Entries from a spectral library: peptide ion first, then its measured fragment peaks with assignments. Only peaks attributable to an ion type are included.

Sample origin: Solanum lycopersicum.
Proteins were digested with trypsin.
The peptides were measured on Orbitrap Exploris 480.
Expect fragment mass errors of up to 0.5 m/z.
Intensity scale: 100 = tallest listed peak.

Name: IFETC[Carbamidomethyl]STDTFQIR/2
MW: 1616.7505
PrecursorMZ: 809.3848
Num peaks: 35
120.2 13 imm. F
175.1 23 y1
233.2 100 a2
261.1 45 b2
288.2 8 y2
373.1 8 b3-NH3
381.2 7 y6-H2O++
390.2 13 b3
399.2 6 y3-NH3
416.3 12 y3
491.2 5 b4
546.2 10 y4-NH3
563.3 14 y4
633.1 5 b5-H2O
664.4 53 y5
665.3 13 y5 13C
779.4 29 y6
780.3 9 y6 13C
800.3 5 prec-H2O++
880.4 45 y7
881.4 12 y7 13C
967.5 84 y8
968.4 28 y8 13C
1110.5 10 y9-NH3
1127.5 75 y9
1128.5 27 y9 13C
1184.6 7 b10-H2O
1210.5 7 y10-H2O
1228.5 99 y10
1229.5 35 y10 13C
1339.6 18 y11-H2O
1357.6 65 y11
1358.6 33 y11 13C
1504.7 8 y12
1505.7 7 y12 13C
Confidence: 0.99

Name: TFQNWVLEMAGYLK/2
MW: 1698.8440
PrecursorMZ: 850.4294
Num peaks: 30
129.1 13 y1-H2O
136.1 19 imm. Y
147.1 16 y1
159.2 9 imm. W
221.1 72 a2
243.2 17 y2-NH3
249.0 21 b2
260.1 22 y2
377.1 14 b3
423.2 12 y3
480.3 43 y4
491.2 12 b4
512.3 10 y9++
551.3 32 y5
552.1 10 y5 13C
677.2 12 b5
682.3 30 y6
811.4 42 y7
812.4 9 y7 13C
841.5 12 prec-H2O++
924.6 100 y8
925.5 15 y8 13C
1000.5 14 b8-H2O
1023.5 76 y9
1024.5 12 y9 13C
1209.7 37 y10
1210.8 14 y10 13C
1323.6 36 y11
1324.6 13 y11 13C
1434.7 13 y12-NH3
Confidence: 0.99